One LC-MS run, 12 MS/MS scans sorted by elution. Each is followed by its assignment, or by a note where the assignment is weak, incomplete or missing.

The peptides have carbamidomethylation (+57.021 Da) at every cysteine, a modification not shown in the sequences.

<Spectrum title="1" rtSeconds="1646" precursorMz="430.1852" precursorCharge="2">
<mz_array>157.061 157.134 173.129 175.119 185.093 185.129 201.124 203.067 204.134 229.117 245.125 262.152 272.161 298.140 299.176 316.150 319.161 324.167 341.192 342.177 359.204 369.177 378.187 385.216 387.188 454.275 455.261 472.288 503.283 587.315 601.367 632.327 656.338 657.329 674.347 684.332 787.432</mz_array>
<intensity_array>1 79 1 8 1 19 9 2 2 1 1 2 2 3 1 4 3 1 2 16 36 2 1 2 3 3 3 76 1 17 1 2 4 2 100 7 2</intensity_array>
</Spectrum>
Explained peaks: -
Rank 1: unassigned
A peptide near this m/z would explain some peaks: ALSDLPSR [z=2] - 175.119 y1; 185.129 b2; 262.152 y2; 272.161 b3; 359.204 y3; 387.188 b4; 472.288 y4; 587.315 y5; 674.347 y6; 787.432 y7

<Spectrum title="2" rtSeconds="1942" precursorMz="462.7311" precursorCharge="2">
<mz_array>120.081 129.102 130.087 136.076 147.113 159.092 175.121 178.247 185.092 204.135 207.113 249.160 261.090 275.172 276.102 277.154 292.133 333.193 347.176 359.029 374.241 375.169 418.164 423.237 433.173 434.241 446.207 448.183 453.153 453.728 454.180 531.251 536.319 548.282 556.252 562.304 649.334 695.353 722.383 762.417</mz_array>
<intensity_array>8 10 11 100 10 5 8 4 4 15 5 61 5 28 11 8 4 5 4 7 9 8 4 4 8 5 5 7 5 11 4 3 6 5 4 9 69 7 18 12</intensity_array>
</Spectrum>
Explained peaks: 147.113 y1 +K; 333.193 y2 +W; 434.241 y3 +T; 548.282 y4 +N; 695.353 y5 +F; 129.102 y1-H2O; 130.087 y1-NH3; 453.728 p-H2O^2+; 120.081 immonium F; 159.092 immonium W
Rank 1: QTFNTWK (confidence 0.90)
Likely also present: YLSGMVAGK [z=2] - 204.135 y2; 275.172 y3; 277.154 b2; 374.241 y4; 562.304 y6; 649.334 y7; 762.417 y8

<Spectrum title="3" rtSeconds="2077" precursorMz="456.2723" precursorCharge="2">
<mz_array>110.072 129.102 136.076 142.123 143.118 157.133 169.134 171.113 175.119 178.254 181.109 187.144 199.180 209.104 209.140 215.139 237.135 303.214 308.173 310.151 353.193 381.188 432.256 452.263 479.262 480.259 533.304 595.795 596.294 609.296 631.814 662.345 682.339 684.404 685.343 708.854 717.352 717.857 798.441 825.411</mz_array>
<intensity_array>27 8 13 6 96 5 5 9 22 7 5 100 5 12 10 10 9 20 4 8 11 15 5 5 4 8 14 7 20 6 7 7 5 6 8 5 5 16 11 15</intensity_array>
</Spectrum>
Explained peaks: 175.119 y1 +R; 684.404 y6; 798.441 y7 +N
Rank 1: INEVPALR (confidence 0.50)

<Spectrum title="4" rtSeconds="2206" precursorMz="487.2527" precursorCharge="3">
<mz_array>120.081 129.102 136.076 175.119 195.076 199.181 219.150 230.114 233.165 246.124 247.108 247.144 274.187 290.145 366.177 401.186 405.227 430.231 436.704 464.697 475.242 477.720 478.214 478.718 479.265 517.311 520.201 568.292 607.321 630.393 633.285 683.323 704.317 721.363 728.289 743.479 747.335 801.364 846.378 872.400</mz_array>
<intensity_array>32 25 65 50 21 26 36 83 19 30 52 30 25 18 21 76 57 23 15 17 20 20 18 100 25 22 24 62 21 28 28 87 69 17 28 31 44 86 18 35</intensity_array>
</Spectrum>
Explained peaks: -
Rank 1: unassigned

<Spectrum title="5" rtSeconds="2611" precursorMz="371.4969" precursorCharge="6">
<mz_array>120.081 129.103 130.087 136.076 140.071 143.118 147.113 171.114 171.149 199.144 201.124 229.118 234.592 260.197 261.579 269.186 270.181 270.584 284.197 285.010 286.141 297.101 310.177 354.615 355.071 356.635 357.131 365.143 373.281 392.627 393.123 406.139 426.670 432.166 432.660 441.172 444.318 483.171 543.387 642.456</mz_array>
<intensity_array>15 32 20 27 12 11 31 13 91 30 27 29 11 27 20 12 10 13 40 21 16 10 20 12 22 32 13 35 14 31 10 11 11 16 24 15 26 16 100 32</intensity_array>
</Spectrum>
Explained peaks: -
Rank 1: no reliable match

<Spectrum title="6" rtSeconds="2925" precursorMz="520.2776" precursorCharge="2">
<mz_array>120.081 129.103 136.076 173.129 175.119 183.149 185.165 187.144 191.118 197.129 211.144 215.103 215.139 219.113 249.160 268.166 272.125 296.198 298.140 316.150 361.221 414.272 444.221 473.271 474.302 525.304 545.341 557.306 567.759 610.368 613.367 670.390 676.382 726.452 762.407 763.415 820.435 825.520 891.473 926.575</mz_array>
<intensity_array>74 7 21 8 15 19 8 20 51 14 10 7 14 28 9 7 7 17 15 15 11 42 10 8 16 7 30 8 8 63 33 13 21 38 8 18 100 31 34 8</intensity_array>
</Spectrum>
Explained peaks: -
Rank 1: unassigned
A peptide near this m/z would explain some peaks: FAGSMAISVR [z=2] - 175.119 y1; 219.113 b2; 361.221 y3; 474.302 y4; 545.341 y5; 676.382 y6; 763.415 y7; 820.435 y8; 891.473 y9

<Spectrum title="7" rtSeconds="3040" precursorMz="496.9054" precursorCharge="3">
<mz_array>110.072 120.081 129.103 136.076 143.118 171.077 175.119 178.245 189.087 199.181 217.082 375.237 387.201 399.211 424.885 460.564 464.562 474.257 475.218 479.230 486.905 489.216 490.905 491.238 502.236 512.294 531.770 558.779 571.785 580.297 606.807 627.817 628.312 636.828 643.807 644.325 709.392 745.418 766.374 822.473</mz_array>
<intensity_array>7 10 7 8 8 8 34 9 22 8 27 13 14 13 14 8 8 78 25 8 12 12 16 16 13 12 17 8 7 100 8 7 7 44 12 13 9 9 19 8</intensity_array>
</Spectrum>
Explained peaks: -
Rank 1: no reliable match

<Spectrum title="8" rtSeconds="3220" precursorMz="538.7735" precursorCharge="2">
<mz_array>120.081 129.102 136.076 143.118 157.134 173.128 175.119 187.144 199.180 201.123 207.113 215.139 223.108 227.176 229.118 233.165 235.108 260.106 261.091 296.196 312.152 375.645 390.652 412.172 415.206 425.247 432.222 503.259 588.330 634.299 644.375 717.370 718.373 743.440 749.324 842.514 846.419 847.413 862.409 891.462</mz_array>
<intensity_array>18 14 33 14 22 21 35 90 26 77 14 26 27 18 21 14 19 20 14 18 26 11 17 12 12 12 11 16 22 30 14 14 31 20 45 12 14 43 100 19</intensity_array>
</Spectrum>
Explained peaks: 175.119 y1 +R; 432.222 y4 +GAE; 503.259 y5 +A; 634.299 y6 +M; 749.324 y7 +D; 862.409 y8 +L; 215.139 b2 +TI; 187.144 a2; 260.106 internal-MAG
Rank 1: TILDMAGAER (confidence 0.98)

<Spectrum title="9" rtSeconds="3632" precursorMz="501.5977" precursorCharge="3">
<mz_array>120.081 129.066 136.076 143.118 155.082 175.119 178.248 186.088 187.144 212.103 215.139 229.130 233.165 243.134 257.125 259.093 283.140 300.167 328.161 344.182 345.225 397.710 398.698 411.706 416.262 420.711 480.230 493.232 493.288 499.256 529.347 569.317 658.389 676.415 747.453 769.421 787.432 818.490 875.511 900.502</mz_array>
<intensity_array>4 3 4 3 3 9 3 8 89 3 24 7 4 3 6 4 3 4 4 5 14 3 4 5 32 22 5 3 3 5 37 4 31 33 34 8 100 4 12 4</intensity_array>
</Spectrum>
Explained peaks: -
Rank 1: unassigned
A peptide near this m/z would explain some peaks: GAGAAFLAAVR [z=2] - 129.066 b2; 175.119 y1; 186.088 b3; 257.125 b4; 328.161 b5; 345.225 y3; 416.262 y4; 529.347 y5; 676.415 y6; 747.453 y7; 818.490 y8; 875.511 y9

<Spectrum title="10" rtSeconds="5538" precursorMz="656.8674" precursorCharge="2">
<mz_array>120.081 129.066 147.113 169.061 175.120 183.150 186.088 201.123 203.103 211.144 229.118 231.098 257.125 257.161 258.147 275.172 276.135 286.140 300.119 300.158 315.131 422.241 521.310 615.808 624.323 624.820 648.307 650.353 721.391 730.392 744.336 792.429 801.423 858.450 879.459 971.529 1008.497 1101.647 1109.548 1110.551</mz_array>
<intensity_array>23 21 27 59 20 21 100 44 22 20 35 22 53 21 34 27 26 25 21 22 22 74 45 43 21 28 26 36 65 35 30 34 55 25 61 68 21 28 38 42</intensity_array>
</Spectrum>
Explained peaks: 175.120 y1 +R; 730.392 y6; 801.423 y7 +A; 971.529 y9 +GL; 229.118 b2 +DL; 201.123 a2
Rank 1: DLLGLANQELAR (confidence 0.90)

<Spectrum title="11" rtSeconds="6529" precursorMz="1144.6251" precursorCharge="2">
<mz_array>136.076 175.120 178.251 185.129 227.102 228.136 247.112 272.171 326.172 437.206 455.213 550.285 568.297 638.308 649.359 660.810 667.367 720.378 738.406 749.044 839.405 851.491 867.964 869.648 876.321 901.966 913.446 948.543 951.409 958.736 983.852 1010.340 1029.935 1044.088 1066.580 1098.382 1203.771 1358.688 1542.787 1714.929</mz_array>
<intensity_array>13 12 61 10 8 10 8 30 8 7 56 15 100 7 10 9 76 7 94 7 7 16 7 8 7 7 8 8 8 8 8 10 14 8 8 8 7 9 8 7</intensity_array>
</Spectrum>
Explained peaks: -
Rank 1: unassigned

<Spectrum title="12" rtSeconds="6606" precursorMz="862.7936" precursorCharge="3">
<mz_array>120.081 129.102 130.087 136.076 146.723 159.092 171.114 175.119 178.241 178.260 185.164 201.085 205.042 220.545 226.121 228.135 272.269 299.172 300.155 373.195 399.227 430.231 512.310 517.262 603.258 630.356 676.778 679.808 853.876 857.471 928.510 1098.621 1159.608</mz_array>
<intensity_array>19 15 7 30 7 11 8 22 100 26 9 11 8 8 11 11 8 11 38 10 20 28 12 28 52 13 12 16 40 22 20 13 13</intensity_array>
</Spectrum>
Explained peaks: -
Rank 1: no confident match

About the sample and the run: Sample species: Moorella thermoacetica ATCC 39073. Proteins extracted with 1% SDS and 8 M urea, sonicated, trypsin digested, C18 spin column cleanup; EASY-nano-LC 1200 coupled to Orbitrap Fusion Lumos, DDA, label-free. Recorded for this sample: strain: ATCC 39073. Proteins were proteolysed with trypsin. The spectra come from Orbitrap Fusion Lumos, and fragmentation was by HCD.